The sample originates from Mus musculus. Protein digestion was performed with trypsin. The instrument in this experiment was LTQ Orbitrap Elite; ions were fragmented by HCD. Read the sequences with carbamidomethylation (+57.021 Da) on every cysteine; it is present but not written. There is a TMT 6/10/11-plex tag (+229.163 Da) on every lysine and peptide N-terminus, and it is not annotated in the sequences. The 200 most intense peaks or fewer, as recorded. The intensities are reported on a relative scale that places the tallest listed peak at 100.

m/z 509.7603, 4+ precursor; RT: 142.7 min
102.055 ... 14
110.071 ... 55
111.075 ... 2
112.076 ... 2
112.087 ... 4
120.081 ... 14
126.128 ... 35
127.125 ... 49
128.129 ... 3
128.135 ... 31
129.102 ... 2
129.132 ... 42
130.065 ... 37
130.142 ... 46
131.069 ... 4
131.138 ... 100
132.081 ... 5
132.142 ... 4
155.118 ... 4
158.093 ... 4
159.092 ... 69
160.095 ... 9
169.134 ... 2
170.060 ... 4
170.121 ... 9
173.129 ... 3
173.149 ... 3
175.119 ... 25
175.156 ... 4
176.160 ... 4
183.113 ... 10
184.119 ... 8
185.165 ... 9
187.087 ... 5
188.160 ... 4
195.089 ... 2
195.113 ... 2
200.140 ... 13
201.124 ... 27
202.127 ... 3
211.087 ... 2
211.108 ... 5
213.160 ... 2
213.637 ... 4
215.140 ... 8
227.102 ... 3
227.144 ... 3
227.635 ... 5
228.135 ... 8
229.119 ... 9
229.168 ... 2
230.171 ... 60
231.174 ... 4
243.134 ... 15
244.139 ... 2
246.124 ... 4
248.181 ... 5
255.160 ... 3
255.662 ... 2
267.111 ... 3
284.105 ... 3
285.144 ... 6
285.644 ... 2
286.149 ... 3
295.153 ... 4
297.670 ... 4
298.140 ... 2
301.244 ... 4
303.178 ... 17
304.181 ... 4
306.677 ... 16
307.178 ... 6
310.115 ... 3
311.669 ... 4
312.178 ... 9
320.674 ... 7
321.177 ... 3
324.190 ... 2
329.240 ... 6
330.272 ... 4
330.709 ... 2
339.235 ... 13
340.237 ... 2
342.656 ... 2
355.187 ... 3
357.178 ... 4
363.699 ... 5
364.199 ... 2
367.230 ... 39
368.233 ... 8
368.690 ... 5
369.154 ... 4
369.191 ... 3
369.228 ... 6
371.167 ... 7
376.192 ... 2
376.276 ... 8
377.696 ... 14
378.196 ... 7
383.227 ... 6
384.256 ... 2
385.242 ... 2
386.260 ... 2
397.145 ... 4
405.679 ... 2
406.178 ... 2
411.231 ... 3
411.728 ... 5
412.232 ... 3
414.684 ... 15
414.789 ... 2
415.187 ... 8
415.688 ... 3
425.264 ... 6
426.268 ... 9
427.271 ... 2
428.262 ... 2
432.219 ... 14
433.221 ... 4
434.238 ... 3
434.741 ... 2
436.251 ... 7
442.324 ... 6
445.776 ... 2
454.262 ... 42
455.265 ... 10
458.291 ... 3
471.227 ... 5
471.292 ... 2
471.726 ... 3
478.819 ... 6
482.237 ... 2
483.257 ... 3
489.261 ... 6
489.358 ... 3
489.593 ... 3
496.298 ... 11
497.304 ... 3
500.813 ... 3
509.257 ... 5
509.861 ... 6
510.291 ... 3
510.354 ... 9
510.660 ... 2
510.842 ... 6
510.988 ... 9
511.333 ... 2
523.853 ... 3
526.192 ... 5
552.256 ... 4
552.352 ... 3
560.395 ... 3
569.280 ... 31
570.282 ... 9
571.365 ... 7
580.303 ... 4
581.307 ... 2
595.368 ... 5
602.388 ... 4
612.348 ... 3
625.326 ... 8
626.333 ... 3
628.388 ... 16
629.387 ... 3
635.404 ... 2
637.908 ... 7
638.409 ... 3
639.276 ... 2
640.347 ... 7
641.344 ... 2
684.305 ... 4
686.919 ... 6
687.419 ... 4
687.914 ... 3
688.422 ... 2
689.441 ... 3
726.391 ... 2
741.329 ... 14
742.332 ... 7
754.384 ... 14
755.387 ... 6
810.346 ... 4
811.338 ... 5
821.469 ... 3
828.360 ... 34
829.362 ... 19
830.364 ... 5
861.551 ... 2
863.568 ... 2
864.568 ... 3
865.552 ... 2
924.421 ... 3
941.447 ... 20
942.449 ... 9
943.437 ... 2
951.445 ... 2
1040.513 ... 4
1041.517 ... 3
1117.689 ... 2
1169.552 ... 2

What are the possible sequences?
HSWNLEVLSGDHEQR
Chance of being right: 99%
Runners-up: none found

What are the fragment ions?
175.119: y1; 303.178: y2; 432.219: y3; 569.280: y4; 285.144: y4++; 684.305: y5; 342.656: y5++; 741.329: y6; 371.167: y6++; 828.360: y7; 414.684: y7++; 941.447: y8; 471.227: y8++; 1040.513: y9; 1169.552: y10; 367.230: b1; 454.262: b2; 227.635: b2++; 640.347: b3; 320.674: b3++; 754.384: b4; 377.696: b4++; 434.238: b5++; 158.093: y1-NH3; 552.256: y4-NH3; 810.346: y7-H2O; 811.338: y7-NH3; 405.679: y7-H2O++; 924.421: y8-NH3; 436.251: b2-H2O; 311.669: b3-H2O++; 368.690: b4-H2O++; 339.235: a1; 426.268: a2; 612.348: a3; 726.391: a4; 173.129: LS-CO internal; 183.113: LS-H2O internal; 185.165: VL-CO internal; 200.140: NL-CO internal; 201.124: LS internal; 211.108: EV-H2O internal; 213.160: VL internal; 215.140: LE-CO internal; 228.135: NL internal; 229.119: EV internal; 243.134: LE internal; 267.111: HE internal; 310.115: GDH internal; 357.178: NLE internal; 397.145: SGDH internal; 102.055: Imm-E; 110.071: Imm-H; 112.087: Imm-R-NH3; 159.092: Imm-W; 230.171: tag ion; 126.128: tag reporter; 127.125: tag reporter; 128.129: tag reporter; 128.135: tag reporter; 129.132: tag reporter; 130.142: tag reporter; 131.138: tag reporter; 111.075: Imm-H 13C; 132.142: tag reporter 13C; 160.095: Imm-W 13C; 202.127: LS internal 13C; 231.174: tag ion 13C; 244.139: LE internal 13C; 285.644: y4++ 13C; 304.181: y2 13C; 321.177: b3++ 13C; 340.237: a1 13C; 368.233: b1 13C; 369.191: b4-H2O++ 13C; 378.196: b4++ 13C; 406.178: y7-H2O++ 13C; 415.187: y7++ 13C; 415.688: y7++ 13C2; 427.271: a2 13C; 433.221: y3 13C; 434.741: b5++ 13C; 455.265: b2 13C; 471.726: y8++ 13C; 570.282: y4 13C; 641.344: b3 13C; 742.332: y6 13C; 755.387: b4 13C; 829.362: y7 13C; 830.364: y7 13C2; 942.449: y8 13C; 1041.517: y9 13C